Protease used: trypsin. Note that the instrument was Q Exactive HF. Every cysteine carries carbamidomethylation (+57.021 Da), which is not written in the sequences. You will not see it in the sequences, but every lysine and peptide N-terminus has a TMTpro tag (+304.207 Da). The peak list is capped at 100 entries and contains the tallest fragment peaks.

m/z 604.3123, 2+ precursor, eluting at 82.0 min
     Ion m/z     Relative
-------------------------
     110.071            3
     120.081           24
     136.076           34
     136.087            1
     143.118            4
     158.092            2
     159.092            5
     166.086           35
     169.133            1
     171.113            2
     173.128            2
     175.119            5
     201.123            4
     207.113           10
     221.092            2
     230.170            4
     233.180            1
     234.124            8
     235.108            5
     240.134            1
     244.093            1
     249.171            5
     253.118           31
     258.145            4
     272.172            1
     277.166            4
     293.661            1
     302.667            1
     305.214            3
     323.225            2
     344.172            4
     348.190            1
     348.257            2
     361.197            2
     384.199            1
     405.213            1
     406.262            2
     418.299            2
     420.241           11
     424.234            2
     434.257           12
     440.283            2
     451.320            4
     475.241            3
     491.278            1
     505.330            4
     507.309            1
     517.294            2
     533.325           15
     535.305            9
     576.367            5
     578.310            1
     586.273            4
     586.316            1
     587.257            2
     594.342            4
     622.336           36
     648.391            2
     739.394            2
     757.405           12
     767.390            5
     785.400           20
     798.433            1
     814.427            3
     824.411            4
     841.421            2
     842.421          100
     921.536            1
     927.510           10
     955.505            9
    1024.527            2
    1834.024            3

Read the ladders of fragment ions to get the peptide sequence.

Since the precursor at m/z 604.3123 has charge 2+, its neutral mass is 1206.610 Da.

b series read N-terminus first; origin at a proton (1.007):
b1 434.257: +433.250 = E with the terminal +304.21
b2 535.305: +101.048 = T
b3 622.336: +87.031 = S
b4 785.400: +163.064 = Y
b5 842.421: +57.021 = G
b6 955.505: +113.084 = L/I
From the last b ion to the whole peptide (MH+, less water): 234.10 = a gap (could be A + Y, or F + S, or H + P, in either order)

These singly charged ions give only part of the sequence: ETSYGL{234.10}. Each L may be isoleucine.

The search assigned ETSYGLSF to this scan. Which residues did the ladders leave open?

The gap of 234.10 is SF, calculated 234.100.
Total: 1206.609 Da calculated, 1206.610 Da from the precursor.

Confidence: 99%
Peak assignments: 842.421 is b5, 622.336 is b3, 166.086 is y1, 136.076 is Imm-Y, 253.118 is y2, 120.081 is Imm-F, 785.400 is b4, 757.405 is a4, 434.257 is b1, 927.510 is a6, 955.505 is b6, 535.305 is b2, 767.390 is b4-18, 235.108 is y2-18, 143.118 is int(GL-28), 824.411 is b5-18, 594.342 is a3, 201.123 is int(LS), 258.145 is int(GLS), 305.214 is intact tag, 814.427 is a5, 406.262 is a1, 171.113 is int(GL), 1024.527 is b7-18, 517.294 is b2-18, 173.128 is int(LS-28), 221.092 is int(YG), 240.134 is int(GLS-18), 348.190 is y3-18, 507.309 is a2, 405.213 is y4-18